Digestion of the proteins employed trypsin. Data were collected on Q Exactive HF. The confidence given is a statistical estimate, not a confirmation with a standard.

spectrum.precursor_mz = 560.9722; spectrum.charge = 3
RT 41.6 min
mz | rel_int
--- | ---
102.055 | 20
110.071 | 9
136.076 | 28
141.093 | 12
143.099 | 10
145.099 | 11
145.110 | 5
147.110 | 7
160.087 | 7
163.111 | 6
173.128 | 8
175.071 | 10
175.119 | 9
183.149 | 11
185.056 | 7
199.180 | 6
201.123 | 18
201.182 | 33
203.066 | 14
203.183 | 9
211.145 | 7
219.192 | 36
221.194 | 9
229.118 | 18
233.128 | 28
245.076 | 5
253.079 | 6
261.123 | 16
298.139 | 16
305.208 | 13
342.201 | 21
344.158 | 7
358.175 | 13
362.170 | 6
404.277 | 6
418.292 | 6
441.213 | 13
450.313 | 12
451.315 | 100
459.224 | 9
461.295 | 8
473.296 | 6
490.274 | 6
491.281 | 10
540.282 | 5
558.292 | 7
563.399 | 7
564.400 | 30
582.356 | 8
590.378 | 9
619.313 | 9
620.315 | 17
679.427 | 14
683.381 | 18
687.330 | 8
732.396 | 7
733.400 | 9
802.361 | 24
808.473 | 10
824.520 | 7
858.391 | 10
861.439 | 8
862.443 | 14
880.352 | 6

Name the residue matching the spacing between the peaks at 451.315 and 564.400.
Spacing 113.085 -> leucine or isoleucine (L/I), residue mass 113.084.

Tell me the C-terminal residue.
Lysine, i.e. K.

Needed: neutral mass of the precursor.
The value is 1679.895 Da, the product of (m/z − 1.00728) and 3.

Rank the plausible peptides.
DSLPPYTVEDLK(+304.21) (confidence 0.99)

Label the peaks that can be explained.
- 102.055: immonium E
- 136.076: immonium Y
- 175.071: a2
- 185.056: b2-18
- 203.066: b2
- 298.139: b3-18
- 344.158: int(PYT-18)
- 358.175: int(PPY)
- 362.170: int(PYT)
- 451.315: y1
- 459.224: int(PPYT)
- 558.292: int(PPYTV)
- 564.400: y2
- 679.427: y3
- 683.381: y9(2+)
- 687.330: int(PPYTVE)
- 808.473: y4

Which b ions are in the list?
b2.